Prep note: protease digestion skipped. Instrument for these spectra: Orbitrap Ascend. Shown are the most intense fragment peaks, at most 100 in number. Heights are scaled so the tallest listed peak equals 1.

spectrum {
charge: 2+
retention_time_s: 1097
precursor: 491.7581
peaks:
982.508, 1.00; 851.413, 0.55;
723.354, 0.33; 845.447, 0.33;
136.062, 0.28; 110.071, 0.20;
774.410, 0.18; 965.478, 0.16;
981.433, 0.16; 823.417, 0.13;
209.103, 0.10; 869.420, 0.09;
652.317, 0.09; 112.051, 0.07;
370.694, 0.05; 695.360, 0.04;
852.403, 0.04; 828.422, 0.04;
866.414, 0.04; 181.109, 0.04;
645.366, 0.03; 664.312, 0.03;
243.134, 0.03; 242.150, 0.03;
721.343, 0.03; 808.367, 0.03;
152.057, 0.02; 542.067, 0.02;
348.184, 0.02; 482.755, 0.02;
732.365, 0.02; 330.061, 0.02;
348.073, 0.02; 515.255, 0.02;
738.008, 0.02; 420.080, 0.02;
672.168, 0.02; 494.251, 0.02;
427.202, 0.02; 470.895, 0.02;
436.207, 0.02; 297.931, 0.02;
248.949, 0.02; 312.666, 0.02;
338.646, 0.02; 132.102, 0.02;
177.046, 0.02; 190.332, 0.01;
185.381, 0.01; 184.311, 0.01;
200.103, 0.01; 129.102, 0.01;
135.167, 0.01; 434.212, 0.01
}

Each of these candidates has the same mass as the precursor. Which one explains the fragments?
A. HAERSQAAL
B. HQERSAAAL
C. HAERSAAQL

Option C. Ion matches (b and y): 7 for A, 3 for B and 9 for C.

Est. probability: 99%
Fragment matches: 982.508 precursor, 851.413 b8, 723.354 b7, 845.447 y8, 110.071 H immonium, 774.410 y7, 823.417 a8, 209.103 b2, 652.317 b6, 695.360 a7, 828.422 y8-NH3, 181.109 a2, 645.366 y6, 243.134 y2-NH3, 242.150 y2-H2O, 482.755 precursor-H2O²⁺, 494.251 b4, 132.102 y1, 200.103 internal-AQ